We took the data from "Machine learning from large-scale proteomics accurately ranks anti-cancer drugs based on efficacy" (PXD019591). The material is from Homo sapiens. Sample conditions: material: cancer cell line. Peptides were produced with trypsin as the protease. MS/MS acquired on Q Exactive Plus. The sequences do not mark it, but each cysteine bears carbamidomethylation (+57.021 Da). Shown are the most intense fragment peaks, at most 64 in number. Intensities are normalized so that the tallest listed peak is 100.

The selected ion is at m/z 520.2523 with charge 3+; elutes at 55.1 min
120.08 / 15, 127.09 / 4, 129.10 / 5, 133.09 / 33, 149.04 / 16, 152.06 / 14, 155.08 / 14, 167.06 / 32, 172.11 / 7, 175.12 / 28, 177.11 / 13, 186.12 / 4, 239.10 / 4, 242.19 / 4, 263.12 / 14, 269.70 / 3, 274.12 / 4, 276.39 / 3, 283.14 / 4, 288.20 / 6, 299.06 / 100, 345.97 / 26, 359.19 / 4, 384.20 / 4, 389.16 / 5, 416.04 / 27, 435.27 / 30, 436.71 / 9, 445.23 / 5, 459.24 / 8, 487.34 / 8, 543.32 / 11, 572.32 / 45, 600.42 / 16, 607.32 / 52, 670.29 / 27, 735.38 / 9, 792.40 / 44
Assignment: KGS[Phospho]FGLPGQGDFLR
Match confidence: 99%
Other contenders: none
Theoretical neutral mass: 1557.7341 Da
Share of listed intensity explained: 47%
Bond coverage: 8 of 13
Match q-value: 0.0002
Organism: Homo sapiens
Precursor neutral mass: 1557.735 Da
Stretches of unproven order: K1-G2, S3-L6, G10-D11
Explained peaks: {"120.08": "immonium F", "127.09": "int. PG-CO", "155.08": "int. PG", "175.12": "y1+", "186.12": "b2+", "283.14": "int. PGQ", "288.20": "y2+", "359.19": "y6-H2O++", "435.27": "y3+", "436.71": "y8-NH3++", "445.23": "y8++", "459.24": "b5-H3PO4+", "572.32": "b6-H3PO4+", "607.32": "y5+", "670.29": "b6+", "735.38": "y6+", "792.40": "y7+"}